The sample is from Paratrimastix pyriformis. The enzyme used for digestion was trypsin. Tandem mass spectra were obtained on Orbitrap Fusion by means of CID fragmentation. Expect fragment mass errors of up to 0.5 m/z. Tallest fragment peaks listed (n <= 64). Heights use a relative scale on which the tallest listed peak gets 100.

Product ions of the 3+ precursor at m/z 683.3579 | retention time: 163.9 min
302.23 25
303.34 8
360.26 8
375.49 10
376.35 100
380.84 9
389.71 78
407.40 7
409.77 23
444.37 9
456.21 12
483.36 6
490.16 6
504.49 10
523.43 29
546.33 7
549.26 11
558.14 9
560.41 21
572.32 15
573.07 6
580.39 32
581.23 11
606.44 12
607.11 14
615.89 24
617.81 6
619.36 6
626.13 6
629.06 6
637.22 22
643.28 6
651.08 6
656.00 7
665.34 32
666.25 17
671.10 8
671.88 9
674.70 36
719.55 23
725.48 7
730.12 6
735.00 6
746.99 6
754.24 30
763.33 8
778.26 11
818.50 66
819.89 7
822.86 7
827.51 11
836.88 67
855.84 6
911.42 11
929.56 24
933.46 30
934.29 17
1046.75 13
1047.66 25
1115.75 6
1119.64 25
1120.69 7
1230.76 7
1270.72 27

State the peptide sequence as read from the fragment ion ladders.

For the precursor at m/z 683.3579 in charge state 3+, the neutral mass is 2047.052 Da.

Reading from the C-terminal end, the y series starts at water plus a proton (19.018):
y1 376.35: +357.33 = K(+229.16)
y2 523.43: +147.08 = F
y3 580.39: +56.96 = G
y? 929.56: +349.17 = possibly W + Y (order not shown)
y? 1230.76: +301.20 = possibly D + W (order not shown)
MH+ minus the last y ion: 817.30 = a stretch that the mass alone does not identify

Reading the b ions from the N-terminus, with a proton (1.007) as the start:
b2 444.37: +443.36 = possibly D + V, or L/I + T, after taking off the terminal +229.16 (order not shown)
b3 572.32: +127.95 = Q
b4 719.55: +147.23 = F
b5 818.50: +98.95 = V
b6 933.46: +114.96 = D
b7 1119.64: +186.18 = W
b? 1270.72: +151.08 = a stretch that the mass alone does not identify

Between the cleavages of b 1270.72 and y 580.39, by the precursor mass: 197.96 = possibly P + T, or V + V (order not shown)

Sequence with mass gaps: <443.36>QFVDW<151.08><197.96>GFK[+229.1629].

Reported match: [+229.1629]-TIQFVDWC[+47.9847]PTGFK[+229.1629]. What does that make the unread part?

[+229.1629]-TI weighs 443.295, for the gap of 443.36.
C[+47.9847] weighs 150.994, for the gap of 151.08.
PT weighs 198.100, for the gap of 197.96.
Calculated mass 2047.049 Da; observed 2047.052 Da.

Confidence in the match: strong, 90%
What each peak is:
376.35	y1
389.71	y5++
836.88	b12++
818.50	b5
580.39	y3
665.34	y9++
933.46	b6
523.43	y2
1270.72	b8
1119.64	b7
929.56	y6
615.89	y8++
409.77	b5++
719.55	b4
560.41	b7++
934.29	b6 M+1
572.32	b3
581.23	y3 M+1
558.14	y7++
444.37	b2
763.33	b11++
1120.69	b7 M+1
1230.76	y8
735.00	b10++